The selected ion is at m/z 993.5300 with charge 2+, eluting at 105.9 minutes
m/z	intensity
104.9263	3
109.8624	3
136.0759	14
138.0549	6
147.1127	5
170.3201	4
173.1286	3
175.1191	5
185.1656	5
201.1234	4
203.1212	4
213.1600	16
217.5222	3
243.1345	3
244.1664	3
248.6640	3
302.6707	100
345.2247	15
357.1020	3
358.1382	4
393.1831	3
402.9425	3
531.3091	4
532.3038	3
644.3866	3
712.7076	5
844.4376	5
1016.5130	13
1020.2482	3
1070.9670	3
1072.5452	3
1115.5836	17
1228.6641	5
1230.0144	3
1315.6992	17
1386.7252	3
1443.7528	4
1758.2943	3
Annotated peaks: [(175.1191, "y1+"), (185.1656, "a2+"), (213.1600, "b2+"), (345.2247, "y3+"), (358.1382, "int. DNGA"), (531.3091, "y4+"), (644.3866, "y5+"), (1016.5130, "y8+"), (1115.5836, "y9+"), (1228.6641, "y10+"), (1315.6992, "y11+"), (1386.7252, "y12+"), (1443.7528, "y13+")]
Possible identities:
* VLTDNGASIVNEEIWGLR: 0.90
PTMs: none; Calculated mass: 1985.0218 Da; Precursor mass error: +11.9 ppm; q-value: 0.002

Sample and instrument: Methodological study of metaproteomics on mouse faeces, assessing sample preparation (with or without low speed centrifugation to remove debris) and data analysis strategies such as metagenome-derived versus single-organism databases and one- versus two-step searches. Metaproteome results are compared with metagenome taxonomy and function. Faecal microbial cells extracted in phosphate/Tween buffer, SDS lysis with bead beating, acetone/methanol precipitation, LysC/trypsin digestion, C18 StageTips; EASY-nLC 1200 with 20 cm C18 column, 113 min gradient, Q Exactive HF top-12 DDA with HCD. Sample details: organism: mouse gut metagenome; material: faeces. Enzyme: trypsin. Setup: Q Exactive HF, HCD.